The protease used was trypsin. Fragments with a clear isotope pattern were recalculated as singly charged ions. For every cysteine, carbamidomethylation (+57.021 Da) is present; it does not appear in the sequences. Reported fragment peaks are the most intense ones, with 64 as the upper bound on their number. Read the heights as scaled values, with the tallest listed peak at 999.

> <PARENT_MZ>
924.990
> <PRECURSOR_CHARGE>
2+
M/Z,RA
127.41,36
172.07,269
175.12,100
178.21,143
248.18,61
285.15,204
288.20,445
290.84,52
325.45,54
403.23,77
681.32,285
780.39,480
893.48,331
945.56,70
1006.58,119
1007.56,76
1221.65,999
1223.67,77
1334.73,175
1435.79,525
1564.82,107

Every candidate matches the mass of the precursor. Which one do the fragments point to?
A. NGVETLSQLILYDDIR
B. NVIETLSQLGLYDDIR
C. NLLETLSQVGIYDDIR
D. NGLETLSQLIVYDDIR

D - NGLETLSQLIVYDDIR. The counts of b and y ions that match are 5 for A, 4 for B, 4 for C and 13 for D.

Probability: 99%
Peak identities:
175.12  y1
288.20  y2
403.23  y3
681.32  y5
780.39  y6
893.48  y7
1006.58  y8
1221.65  y10
1334.73  y11
1435.79  y12
1564.82  y13
172.07  b2
285.15  b3